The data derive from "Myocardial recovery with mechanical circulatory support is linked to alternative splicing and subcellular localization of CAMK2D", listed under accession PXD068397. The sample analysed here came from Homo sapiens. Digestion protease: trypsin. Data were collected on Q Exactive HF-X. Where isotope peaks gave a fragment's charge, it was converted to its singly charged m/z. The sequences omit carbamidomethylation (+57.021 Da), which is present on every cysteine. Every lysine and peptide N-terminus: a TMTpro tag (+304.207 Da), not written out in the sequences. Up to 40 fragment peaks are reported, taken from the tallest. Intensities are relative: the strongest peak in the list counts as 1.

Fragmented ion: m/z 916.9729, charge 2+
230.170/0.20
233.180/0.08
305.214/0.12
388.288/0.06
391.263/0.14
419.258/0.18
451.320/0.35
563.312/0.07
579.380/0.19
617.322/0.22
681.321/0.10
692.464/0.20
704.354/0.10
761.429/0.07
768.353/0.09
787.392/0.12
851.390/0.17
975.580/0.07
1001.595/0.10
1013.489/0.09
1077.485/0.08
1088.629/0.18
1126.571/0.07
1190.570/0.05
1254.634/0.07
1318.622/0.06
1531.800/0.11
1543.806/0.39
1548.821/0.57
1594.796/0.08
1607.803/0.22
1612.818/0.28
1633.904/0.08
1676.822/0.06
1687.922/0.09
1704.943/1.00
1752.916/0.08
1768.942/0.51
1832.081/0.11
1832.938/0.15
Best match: NM(+15.99)DSM(+15.99)PELQK (secure)
Modified residues: oxidation on M2 and oxidation on M5
Elemental formula: C64[13C]14H131N15[15N]4O26S2
Intensity explained: 36%
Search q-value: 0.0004
Protein match: Regulator of nonsense transcripts 1 (UPF1, Q92900)
Position in protein: 578-587
Fragment ions:
m/z 305.214: intact tag
m/z 391.263: a1
m/z 419.258: b1
m/z 451.320: y1
m/z 579.380: y2
m/z 617.322: b3-CH4SO
m/z 681.321: b3
m/z 692.464: y3
m/z 704.354: b4-CH4SO
m/z 768.353: b4
m/z 851.390: b5-CH4SO
m/z 1001.595: y6-CH4SO
m/z 1077.485: b7-CH4SO
m/z 1088.629: y7-CH4SO
m/z 1190.570: b8-CH4SO
m/z 1318.622: b9-CH4SO
m/z 1832.938: parent